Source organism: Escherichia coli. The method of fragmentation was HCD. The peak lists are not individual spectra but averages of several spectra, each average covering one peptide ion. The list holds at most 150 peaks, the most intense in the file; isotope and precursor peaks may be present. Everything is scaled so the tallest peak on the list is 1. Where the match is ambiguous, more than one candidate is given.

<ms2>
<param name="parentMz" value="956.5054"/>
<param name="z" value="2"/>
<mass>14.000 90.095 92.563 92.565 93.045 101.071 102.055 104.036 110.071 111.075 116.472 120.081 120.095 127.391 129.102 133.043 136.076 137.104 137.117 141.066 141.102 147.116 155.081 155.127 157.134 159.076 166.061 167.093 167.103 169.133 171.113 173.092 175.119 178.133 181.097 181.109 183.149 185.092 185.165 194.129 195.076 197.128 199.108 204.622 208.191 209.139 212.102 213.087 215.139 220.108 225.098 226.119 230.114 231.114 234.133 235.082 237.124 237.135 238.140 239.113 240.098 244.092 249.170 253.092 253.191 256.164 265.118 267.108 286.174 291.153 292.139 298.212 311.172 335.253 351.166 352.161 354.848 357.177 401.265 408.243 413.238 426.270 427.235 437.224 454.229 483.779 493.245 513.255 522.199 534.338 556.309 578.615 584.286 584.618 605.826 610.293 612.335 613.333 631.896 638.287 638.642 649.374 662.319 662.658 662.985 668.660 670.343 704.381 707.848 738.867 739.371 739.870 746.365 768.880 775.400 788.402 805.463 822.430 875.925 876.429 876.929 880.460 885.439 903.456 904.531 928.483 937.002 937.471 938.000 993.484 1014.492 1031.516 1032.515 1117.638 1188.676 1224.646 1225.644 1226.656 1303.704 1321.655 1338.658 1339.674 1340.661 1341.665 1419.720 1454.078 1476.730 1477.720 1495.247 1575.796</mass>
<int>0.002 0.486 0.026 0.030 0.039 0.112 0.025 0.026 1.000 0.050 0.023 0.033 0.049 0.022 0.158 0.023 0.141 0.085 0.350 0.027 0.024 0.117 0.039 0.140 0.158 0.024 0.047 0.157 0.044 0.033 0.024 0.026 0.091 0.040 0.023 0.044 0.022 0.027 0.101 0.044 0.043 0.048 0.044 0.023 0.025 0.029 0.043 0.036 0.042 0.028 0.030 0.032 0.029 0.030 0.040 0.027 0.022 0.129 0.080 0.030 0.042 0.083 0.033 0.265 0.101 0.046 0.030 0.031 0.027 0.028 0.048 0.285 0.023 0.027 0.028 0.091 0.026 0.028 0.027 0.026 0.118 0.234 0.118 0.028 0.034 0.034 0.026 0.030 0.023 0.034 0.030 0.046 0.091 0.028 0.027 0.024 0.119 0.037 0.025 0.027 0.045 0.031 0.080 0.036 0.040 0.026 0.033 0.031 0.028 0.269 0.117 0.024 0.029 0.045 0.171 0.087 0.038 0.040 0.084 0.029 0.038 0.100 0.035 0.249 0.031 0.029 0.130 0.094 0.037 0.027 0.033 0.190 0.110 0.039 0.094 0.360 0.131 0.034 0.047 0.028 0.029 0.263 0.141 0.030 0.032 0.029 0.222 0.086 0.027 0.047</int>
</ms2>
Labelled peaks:
mz,ion
822.43,y7
298.21,b3 +IAI
534.34,b5 +VH
649.37,b6 +D
157.13,a2
101.07,imm Q
102.06,imm E
110.07,imm H
136.08,imm Y
111.08,imm H M+1
First choice: IAIVHDK[+57.0215]QQYGEGLAR[+57.0215] - medium